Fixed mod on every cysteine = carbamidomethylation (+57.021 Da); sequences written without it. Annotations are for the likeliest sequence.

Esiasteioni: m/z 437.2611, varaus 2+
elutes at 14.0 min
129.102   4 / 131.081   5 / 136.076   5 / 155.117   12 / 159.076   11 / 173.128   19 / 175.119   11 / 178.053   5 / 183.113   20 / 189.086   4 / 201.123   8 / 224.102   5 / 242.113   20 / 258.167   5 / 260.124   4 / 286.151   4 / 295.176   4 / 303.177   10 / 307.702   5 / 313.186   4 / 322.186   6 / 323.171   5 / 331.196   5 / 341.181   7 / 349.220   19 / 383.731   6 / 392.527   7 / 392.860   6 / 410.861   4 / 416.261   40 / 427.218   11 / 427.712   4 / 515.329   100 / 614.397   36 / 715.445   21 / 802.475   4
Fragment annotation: 131.081: a2, 159.076: b2, 173.128: internal-TV-CO, 175.119: y1, 183.113: internal-TV-H2O, 189.086: internal-ST, 201.123: internal-TV, 242.113: b3-H2O, 258.167: y4++, 260.124: b3, 286.151: y2-NH3, 303.177: y2, 307.702: y5++, 341.181: b4-H2O, 349.220: y6-H2O++, 416.261: y3, 515.329: y4, 614.397: y5, 715.445: y6, 802.475: y7
Suggested sequence: ASTVVIQR
How sure: secure, 99%
Not ruled out: n/a
Chemical formula: C37H68N12O12
Calculated mass: 872.5080 Da
Precursor mass error: -0.4 ppm
Matched intensity: 79%
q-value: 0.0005
Neutral mass: 872.508 Da
Order taken from the database: none

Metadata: Conditions of this sample: material: biological traces on historical clothing; extract: SDS-PAGE single band, trypsin digest. The protease here was trypsin. Spectrometer: Orbitrap Astral.